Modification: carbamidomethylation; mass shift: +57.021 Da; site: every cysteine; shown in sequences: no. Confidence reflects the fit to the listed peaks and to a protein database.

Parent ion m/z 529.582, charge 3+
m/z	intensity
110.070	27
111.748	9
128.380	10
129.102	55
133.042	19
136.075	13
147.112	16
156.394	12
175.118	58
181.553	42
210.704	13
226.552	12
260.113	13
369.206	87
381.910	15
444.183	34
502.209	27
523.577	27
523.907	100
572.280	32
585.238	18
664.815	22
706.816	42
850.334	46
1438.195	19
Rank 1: RGDDSFGDKYRDR
Match confidence: 0.90
Alternatives: none found
Modified residues: none | Calculated monoisotopic mass: 1585.7233 Da | Explained intensity: 57% | Cleavages seen: 3 of 12 | Source protein: Eukaryotic translation initiation factor 4B (EIF4B, P23588) | Precursor neutral mass: 1585.724 Da
Labelled peaks:
110.070	27	n/a
111.748	9	n/a
128.380	10	n/a
129.102	55	n/a
133.042	19	n/a
136.075	13	immonium Y
147.112	16	n/a
156.394	12	n/a
175.118	58	y1
181.553	42	n/a
210.704	13	n/a
226.552	12	n/a
260.113	13	n/a
369.206	87	y5^2
381.910	15	n/a
444.183	34	b4
502.209	27	n/a
523.577	27	parent-H2O^3
523.907	100	parent-NH3^3
572.280	32	y9^2
585.238	18	n/a
664.815	22	n/a
706.816	42	b12^2
850.334	46	b8
1438.195	19	n/a

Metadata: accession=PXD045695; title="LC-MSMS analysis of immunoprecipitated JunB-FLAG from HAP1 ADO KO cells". The sample originates from Homo sapiens. The sample: strain: HAP1; material: cells; genotype: ADO knockout, transfected with JUNB-FLAG plasmid; health: chronic myelogenous leukemia derived cell line; treatment: non-targeting control siRNA; dose: 25 nM siRNA; medium: IMDM; extract: JUNB-FLAG immunoprecipitation (Flag-Trap), Arg-C digest. MS2 spectra: HCD, acquired on Orbitrap Eclipse.